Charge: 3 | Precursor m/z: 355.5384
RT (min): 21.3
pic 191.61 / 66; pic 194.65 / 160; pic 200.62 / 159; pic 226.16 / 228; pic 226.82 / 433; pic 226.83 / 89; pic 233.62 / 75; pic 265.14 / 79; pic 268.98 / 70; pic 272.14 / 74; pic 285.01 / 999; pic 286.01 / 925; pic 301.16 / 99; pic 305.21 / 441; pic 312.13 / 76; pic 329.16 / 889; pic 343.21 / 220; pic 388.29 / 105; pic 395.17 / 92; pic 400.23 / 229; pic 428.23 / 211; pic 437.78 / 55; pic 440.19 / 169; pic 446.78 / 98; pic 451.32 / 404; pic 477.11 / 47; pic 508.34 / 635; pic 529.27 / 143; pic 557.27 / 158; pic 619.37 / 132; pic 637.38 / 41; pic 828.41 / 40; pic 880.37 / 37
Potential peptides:
#1 GDRVEGK(tmtpro)	99%
Modified residues: a TMTpro tag on K7
Calculated mass: 1063.5947 Da
Precursor mass error: -1.2 ppm
Intensity explained: 50%
Measured neutral mass: 1063.593 Da
Residues the ladder does not order: G1-D2
Assigned peaks:
| m/z | ion |
|---|---|
| 226.16 | y1++ |
| 301.16 | a3 |
| 305.21 | whole tag |
| 312.13 | b3-NH3 |
| 329.16 | b3 |
| 400.23 | a4 |
| 428.23 | b4 |
| 437.78 | y5-H2O++ |
| 446.78 | y5++ |
| 451.32 | y1 |
| 508.34 | y2 |
| 529.27 | a5 |
| 557.27 | b5 |
| 619.37 | y3-H2O |
| 637.38 | y3 |

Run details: Proteins were subjected to digestion with trypsin. The instrument used was Orbitrap Fusion Lumos.